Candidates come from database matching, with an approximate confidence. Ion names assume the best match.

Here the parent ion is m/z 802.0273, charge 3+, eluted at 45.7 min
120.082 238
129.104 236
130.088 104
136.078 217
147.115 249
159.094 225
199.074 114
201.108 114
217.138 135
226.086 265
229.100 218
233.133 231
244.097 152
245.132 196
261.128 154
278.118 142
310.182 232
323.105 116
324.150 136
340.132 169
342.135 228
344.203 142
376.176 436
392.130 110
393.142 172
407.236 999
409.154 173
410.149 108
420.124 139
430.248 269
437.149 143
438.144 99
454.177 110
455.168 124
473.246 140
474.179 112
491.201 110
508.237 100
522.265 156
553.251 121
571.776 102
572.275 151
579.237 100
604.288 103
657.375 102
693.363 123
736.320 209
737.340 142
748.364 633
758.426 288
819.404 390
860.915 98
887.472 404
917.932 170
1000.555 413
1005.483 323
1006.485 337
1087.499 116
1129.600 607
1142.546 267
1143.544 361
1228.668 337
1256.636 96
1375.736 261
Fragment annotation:
y1 +K 147.115
y2 +Y 310.182
y3 +P 407.236
y4 +D 522.265
y6 +PE 748.364
y7 +A 819.404
y8 +W 1005.483
y9 +H 1142.546
y9++ 571.776
b2 +EN 244.097
y1-H2O 129.104
y1-NH3 130.088
b2-H2O 226.086
b3-H2O 340.132
b4-H2O 454.177
b5-H2O 553.251
int(PED) 342.135
imm(Y) 136.078
imm(W) 159.094
y8 iso1 1006.485
y9 iso1 1143.544
Best candidate: ENNNVNYDWIHWAPEDPYK
Confidence: high
PTMs: none
Formula: C110H146N28O34
Monoisotopic mass: 2403.0556 Da
Precursor mass error: +1.8 ppm
Matched intensity: 43%
Bond coverage: 9 of 18
Order not fixed by the main ion series: E1-N2, N3-I10, P14-E15

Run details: The sample originates from Mus musculus. Sample conditions: material: liver; extract: carbamyl-lysine peptide immunoenrichment. Digestion was done with trypsin. Acquisition: HCD on Orbitrap Fusion Lumos.